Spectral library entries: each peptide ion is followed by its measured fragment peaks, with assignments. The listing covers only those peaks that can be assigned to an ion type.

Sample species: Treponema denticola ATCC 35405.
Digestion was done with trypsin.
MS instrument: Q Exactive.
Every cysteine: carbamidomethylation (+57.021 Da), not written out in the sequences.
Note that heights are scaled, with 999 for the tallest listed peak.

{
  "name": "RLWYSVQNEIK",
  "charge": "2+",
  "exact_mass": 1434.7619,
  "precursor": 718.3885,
  "MZ": [1289.66,1261.67,1176.58,1159.56,1148.59,1047.54,1030.51,1019.54,933.49,905.50,805.44,777.44,706.37,688.36,619.34,588.79,456.27,394.22,371.23,260.20,244.09,243.11,226.08,216.10,159.09,147.11,136.08,130.09,129.10],
  "rel": [104,178,990,143,894,437,109,169,599,214,681,419,415,245,245,128,108,112,126,425,225,152,223,125,129,887,323,754,999],
  "ann": ["b10","y10-H2O","b9","b9-NH3","a9","b8","b8-NH3","a8","b7","a7","b6","a6","b5","b5-H2O","b4","b9++","b3","b6-H2O++","y3-H2O","y2","internal NE","internal QN","internal NE-H2O","internal NE-CO","W immonium","y1","Y immonium","y1-NH3","y1-H2O"]
}
Estimated probability: 0.99

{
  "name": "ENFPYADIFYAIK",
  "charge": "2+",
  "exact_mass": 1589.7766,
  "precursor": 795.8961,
  "MZ": [1200.63,1103.58,940.51,869.47,754.45,707.34,641.36,560.27,494.30,447.18,382.18,376.19,350.13,332.16,331.23,311.14,300.16,261.12,260.20,244.09,235.11,233.13,227.07,226.08,216.10,147.11,136.08,130.09,129.10,120.08],
  "rel": [134,131,180,91,92,138,165,140,190,580,163,100,103,162,144,99,80,228,115,798,76,437,102,784,147,207,234,124,121,999],
  "ann": ["y10","y9","y8","y7","y6","internal PYADIF","y5","internal PYADI","y4","internal PYAD","internal FYA","internal DIF","internal YAD","internal PYA","y3","internal FY","internal ADI","internal PY","y2","b2","internal YA","internal PY-CO","b2-NH3","b2-H2O","a2","y1","Y immonium","y1-NH3","y1-H2O","F immonium"]
}
Estimated probability: 0.99

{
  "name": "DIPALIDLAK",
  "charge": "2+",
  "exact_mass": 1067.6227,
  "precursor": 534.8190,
  "MZ": [840.52,743.46,672.43,559.34,510.29,492.28,446.26,420.76,413.24,397.21,342.20,331.23,300.16,282.18,229.12,218.15,211.14,201.12,185.13,183.15,169.10,157.13,147.11,141.10,130.09,129.10],
  "rel": [130,311,291,151,206,50,179,95,169,86,177,175,71,298,97,165,59,999,71,165,485,56,239,454,140,242],
  "ann": ["y8","y7","y6","y5","b5","b5-H2O","y4","y8++","internal ALID","b4","internal LID","y3","internal DLA","internal IPA","b2","y2","internal IP","a2","internal AL","internal IP-CO","internal PA","internal AL-CO","y1","internal PA-CO","y1-NH3","y1-H2O"]
}
Estimated probability: 0.99

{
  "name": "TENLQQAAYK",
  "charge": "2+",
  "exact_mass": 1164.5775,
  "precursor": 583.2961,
  "MZ": [935.49,821.45,708.37,691.34,580.31,563.28,452.25,345.14,310.18,271.14,257.12,231.10,228.13,213.09,203.10,200.14,147.11,136.08,130.09,129.10],
  "rel": [153,90,157,171,130,140,251,192,318,77,91,574,77,165,999,185,439,434,272,674],
  "ann": ["y8","y7","y6","y6-NH3","y5","y5-NH3","y4","b3","y2","internal QAA","internal QQ","b2","internal NL","b2-H2O","a2","internal NL-CO","y1","Y immonium","y1-NH3","y1-H2O"]
}
Estimated probability: 0.99